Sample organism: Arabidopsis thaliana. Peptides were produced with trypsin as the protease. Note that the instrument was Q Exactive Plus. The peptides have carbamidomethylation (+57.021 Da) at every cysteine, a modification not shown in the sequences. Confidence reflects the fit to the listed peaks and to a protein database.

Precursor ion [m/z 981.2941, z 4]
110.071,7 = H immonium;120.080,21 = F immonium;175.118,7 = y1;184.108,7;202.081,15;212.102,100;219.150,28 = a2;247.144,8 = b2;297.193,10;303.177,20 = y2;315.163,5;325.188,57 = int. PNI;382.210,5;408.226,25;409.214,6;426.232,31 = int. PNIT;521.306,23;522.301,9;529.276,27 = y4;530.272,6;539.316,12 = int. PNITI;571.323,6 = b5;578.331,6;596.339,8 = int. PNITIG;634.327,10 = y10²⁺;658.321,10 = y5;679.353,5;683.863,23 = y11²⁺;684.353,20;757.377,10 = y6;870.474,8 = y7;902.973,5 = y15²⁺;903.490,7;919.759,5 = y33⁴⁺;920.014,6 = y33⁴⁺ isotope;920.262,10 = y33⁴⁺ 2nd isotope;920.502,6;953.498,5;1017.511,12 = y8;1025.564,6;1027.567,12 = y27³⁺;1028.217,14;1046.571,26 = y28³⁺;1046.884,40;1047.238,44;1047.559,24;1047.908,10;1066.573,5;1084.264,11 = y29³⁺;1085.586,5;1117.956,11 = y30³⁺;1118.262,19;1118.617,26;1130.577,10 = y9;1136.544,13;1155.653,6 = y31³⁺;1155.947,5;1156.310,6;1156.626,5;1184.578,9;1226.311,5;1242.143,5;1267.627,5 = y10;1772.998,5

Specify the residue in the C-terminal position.
Arginine, R.

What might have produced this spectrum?
FVPNITIGPLVVDALRPVTDLPLDVHLM[+15.9949]IVEPEQR (prob. 0.99)